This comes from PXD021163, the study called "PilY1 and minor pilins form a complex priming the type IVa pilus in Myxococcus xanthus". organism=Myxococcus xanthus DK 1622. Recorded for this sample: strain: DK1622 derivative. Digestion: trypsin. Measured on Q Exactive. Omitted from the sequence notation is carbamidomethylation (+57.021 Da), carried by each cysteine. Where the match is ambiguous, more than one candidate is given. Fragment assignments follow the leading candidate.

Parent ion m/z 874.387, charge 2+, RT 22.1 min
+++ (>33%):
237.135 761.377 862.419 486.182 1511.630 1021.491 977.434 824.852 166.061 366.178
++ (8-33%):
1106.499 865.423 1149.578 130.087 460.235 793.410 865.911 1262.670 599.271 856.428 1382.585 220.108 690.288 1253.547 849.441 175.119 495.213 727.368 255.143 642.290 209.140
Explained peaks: y1 +R = 175.119, y8 = 862.419, y9 +D = 977.434, y10 +E = 1106.499, y11 +F = 1253.547, y12 +E = 1382.585, y13 +E = 1511.630, y14^2 +H = 824.852, b2 +VH = 237.135, b3 +E = 366.178, b4 +E = 495.213, b5 +F = 642.290, a2 = 209.140
Top hit: VHEEFEDGHSGVSYR - almost certain
Elemental formula: C75H106N22O27; Matched intensity: 48%; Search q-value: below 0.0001; Source protein: Esterase (MXAN_4392, Q1D458); Location: 306-320; Protein's organism: Myxococcus xanthus